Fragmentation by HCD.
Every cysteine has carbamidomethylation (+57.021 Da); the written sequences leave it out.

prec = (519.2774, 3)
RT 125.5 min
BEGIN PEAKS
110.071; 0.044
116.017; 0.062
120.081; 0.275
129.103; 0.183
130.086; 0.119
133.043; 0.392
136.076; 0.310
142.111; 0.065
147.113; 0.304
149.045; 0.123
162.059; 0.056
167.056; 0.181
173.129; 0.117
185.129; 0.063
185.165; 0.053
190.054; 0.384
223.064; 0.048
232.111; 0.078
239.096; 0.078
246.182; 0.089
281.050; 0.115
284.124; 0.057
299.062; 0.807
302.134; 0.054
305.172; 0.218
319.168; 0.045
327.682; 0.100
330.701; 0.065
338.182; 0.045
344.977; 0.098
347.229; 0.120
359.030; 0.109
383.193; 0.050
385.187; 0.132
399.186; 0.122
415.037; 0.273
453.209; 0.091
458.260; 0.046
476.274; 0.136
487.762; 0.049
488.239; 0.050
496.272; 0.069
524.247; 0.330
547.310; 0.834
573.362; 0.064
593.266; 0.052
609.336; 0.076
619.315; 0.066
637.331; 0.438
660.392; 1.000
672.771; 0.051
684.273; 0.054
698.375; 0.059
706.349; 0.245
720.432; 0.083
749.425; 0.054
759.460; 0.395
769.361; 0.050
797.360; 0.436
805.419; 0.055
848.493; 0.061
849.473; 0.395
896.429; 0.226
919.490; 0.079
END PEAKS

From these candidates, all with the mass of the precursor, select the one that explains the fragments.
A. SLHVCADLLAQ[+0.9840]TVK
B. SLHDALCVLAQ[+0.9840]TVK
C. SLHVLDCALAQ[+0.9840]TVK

Final answer: B, SLHDALCVLAQ[+0.9840]TVK. A count of matched b and y ions gives 9 for A, 17 for B and 9 for C.

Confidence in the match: confident
Ions assigned:
110.07 imm(H)
129.10 y(1)-H2O+
130.09 y(1)-NH3+
133.04 imm(C(cam))
147.11 y(1)+
173.13 a(2)+
185.13 int(AL)
246.18 y(2)+
284.12 int(AQ[+0.9840]T-H2O)
302.13 int(AQ[+0.9840]T)
319.17 b(6)++
330.70 y(6)++
338.18 b(3)+
347.23 y(3)+
399.19 b(7)++
453.21 b(4)+
458.26 y(4)-H2O+
476.27 y(4)+
524.25 b(5)+
547.31 y(5)+
609.34 a(6)+
619.32 b(6)-H2O+
637.33 b(6)+
660.39 y(6)+
759.46 y(7)+
769.36 a(7)+
797.36 b(7)+
896.43 b(8)+
919.49 y(8)+